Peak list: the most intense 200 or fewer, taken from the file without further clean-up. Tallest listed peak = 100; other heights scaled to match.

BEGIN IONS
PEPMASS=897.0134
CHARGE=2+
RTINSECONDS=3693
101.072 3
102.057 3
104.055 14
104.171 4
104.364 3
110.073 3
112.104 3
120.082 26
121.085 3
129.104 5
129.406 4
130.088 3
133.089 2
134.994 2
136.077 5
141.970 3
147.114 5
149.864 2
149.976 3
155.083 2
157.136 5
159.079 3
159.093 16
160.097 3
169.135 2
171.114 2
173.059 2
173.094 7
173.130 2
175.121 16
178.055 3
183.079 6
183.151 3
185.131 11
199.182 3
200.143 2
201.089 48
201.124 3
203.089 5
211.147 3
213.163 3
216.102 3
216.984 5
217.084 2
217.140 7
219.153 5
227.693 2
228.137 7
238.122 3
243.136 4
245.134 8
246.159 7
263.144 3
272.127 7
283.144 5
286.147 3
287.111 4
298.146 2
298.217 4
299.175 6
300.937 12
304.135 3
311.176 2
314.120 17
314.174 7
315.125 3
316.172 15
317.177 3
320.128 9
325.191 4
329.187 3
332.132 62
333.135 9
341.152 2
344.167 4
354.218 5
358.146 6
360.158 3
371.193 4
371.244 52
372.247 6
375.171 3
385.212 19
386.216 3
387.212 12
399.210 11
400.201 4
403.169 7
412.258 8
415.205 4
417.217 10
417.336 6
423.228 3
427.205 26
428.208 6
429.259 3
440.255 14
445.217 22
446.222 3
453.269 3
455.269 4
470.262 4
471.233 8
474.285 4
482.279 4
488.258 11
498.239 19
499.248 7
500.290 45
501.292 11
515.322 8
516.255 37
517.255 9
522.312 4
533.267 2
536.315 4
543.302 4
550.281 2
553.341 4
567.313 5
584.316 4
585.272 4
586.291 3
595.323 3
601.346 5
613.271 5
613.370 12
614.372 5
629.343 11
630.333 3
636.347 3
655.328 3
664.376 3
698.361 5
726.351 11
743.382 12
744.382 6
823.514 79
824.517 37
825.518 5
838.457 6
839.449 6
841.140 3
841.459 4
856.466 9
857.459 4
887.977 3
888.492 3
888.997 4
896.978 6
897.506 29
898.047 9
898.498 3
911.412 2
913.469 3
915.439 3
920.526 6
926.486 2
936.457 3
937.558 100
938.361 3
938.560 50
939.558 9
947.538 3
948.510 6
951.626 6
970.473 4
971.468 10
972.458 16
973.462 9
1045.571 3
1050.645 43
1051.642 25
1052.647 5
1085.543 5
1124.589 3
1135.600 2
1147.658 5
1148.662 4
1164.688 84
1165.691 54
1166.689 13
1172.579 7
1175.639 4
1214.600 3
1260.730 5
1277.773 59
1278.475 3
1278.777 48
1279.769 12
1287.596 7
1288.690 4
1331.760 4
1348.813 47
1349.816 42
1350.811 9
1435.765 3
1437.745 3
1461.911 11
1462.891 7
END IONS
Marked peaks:
175.121  y1 +R
371.244  y3 +PV
500.290  y4 +E
613.370  y5 +I
823.514  y7 +PI
937.558  y8 +N
1050.645  y9 +I
1164.688  y10 +N
1277.773  y11 +L
1348.813  y12 +A
201.089  b2 +EA
332.132  b3 +M
445.217  b4 +L
516.255  b5 +A
629.343  b6 +L
743.382  b7 +N
856.466  b8 +I
354.218  y3-NH3
482.279  y4-H2O
920.526  y8-NH3
1147.658  y10-NH3
183.079  b2-H2O
314.120  b3-H2O
427.205  b4-H2O
498.239  b5-H2O
726.351  b7-NH3
838.457  b8-H2O
839.449  b8-NH3
102.057  a1
173.094  a2
304.135  a3
488.258  a5
601.346  a6
157.136  int(LA-CO)
183.151  int(PI-CO)
185.131  int(LA)
200.143  int(LN-CO)
203.089  int(AM)
211.147  int(PI)
217.140  int(ML-CO)
228.137  int(LN)
243.136  int(IE)
245.134  int(ML)
298.217  int(LAL)
299.175  int(ALN)
316.172  int(AML)
325.191  int(INP)
387.212  int(AMLA)
412.258  int(LALN)
429.259  int(MLAL)
455.269  int(LNIN)
104.055  imm. M
315.125  b3-H2O iso1
317.177  int(AML) iso1
333.135  b3 iso1
372.247  y3 iso1
428.208  b4-H2O iso1
446.222  b4 iso1
501.292  y4 iso1
517.255  b5 iso1
614.372  y5 iso1
744.382  b7 iso1
824.517  y7 iso1
825.518  y7 iso2
938.560  y8 iso1
939.558  y8 iso2
1051.642  y9 iso1
1052.647  y9 iso2
1148.662  y10-NH3 iso1
1165.691  y10 iso1
1166.689  y10 iso2
1278.777  y11 iso1
1349.816  y12 iso1
1350.811  y12 iso2
Sequences that fit:
1. EAMLALNINPIIEPVR - 99%
Mods: none; Formula: C80H137N21O23S; Theoretical neutral mass: 1791.9917 Da; Precursor mass error: +11.5 ppm; Species: Leuconostoc gelidum; Stretches of unproven order: E1-A2, P10-I11, P14-V15

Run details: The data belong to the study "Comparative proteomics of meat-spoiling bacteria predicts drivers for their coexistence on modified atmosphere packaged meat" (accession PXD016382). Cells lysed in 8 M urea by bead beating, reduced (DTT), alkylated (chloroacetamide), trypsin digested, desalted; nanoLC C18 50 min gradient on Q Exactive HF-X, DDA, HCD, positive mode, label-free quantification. Experimental condition: material: bacterial cells; medium: meat simulation medium; time: exponential growth phase. Digestion: trypsin. The spectra come from Q Exactive HF-X, and fragmentation was by HCD.